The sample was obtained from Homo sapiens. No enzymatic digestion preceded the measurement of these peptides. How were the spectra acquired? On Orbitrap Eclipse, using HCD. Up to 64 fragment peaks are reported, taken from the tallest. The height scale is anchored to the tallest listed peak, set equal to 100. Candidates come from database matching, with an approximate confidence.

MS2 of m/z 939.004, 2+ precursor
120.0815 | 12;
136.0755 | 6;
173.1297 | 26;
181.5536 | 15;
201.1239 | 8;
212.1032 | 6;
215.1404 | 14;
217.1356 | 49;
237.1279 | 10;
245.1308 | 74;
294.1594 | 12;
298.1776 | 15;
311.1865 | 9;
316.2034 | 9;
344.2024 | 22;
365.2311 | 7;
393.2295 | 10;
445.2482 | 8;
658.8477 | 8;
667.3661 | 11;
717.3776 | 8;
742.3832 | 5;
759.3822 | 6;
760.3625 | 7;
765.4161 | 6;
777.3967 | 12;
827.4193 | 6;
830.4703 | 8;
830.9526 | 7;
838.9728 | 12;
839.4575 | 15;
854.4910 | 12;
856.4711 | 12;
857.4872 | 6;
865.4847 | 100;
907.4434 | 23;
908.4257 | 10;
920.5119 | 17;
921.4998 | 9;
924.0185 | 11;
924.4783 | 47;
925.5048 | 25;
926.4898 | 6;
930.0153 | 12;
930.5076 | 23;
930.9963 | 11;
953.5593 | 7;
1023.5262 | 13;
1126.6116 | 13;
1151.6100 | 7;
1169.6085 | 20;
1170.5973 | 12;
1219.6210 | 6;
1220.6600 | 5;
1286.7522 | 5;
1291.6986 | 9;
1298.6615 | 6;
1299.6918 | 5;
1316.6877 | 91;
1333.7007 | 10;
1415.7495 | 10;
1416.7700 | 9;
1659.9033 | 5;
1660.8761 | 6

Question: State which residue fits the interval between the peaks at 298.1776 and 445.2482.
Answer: The distance between the peaks is 147.0706, which fits the residue mass of phenylalanine (F), 147.0684.

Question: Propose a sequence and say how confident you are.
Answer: SLPFVPGRVPPSSFSRF (secure, 99%)

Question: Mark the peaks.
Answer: 827.4193 -> y(7); 1023.5262 -> y(9); 1333.7007 -> y(12); 667.3661 -> y(12)++; 201.1239 -> b(2); 298.1776 -> b(3); 445.2482 -> b(4); 854.4910 -> b(8); 953.5593 -> b(9); 856.4711 -> b(16)++; 907.4434 -> y(8)-NH3; 1219.6210 -> y(11)-NH3; 1316.6877 -> y(12)-NH3; 658.8477 -> y(12)-NH3++; 1415.7495 -> y(13)-NH3; 173.1297 -> a(2); 930.0153 -> precursor-H2O++; 930.5076 -> precursor-NH3++; 311.1865 -> PGR internal; 120.0815 -> imm. F

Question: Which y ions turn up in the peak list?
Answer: y7, y9 and y12.

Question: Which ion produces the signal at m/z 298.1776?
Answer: The peak at m/z 298.1776 is b(3): the first 3 residues (SLP), charge 1+.

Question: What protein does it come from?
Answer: Opiorphin prepropeptide (OPRPN, Q99935), residues 62 to 78.